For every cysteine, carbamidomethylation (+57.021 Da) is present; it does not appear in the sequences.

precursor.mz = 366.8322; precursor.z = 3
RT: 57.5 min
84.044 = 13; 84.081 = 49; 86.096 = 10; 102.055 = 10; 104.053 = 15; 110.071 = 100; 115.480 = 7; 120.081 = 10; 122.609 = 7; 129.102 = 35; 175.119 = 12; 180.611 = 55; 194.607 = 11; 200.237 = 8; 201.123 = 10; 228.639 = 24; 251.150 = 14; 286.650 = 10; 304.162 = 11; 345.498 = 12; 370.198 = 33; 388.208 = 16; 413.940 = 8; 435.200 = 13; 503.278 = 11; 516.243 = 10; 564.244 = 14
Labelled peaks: 84.044 -> immonium E-H2O, 86.096 -> immonium L/I, 102.055 -> immonium E, 104.053 -> immonium M, 110.071 -> immonium H, 175.119 -> y1, 194.607 -> b3 2+, 251.150 -> b2, 304.162 -> y2, 345.498 -> parent-CH4SO 3+, 370.198 -> b3-H2O, 388.208 -> b3, 435.200 -> y3, 564.244 -> y4
Likeliest peptide: HLHM[Oxidation]EMER (99%)
Chemical formula: C44H71N15O14S2
Calculated mass: 1097.4746 Da
Precursor mass error: +0.1 ppm
Share of listed intensity explained: 54%
Bonds covered: 6 of 7
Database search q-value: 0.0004
Protein: Large ribosomal subunit protein uL6 (rpl-9, Q95Y90)
Observed mass: 1097.475 Da

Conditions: The sample derives from Caenorhabditis elegans. Recorded for this sample: material: whole animals, neuronal proteins labelled by TurboID; genotype: pkc-1(nj3) loss of function; pan-neuronal TurboID; time: young adult; extract: streptavidin-enriched proteins, total peptides. Peptides were produced with trypsin as the protease. Instrument and fragmentation method: Q Exactive HF, HCD.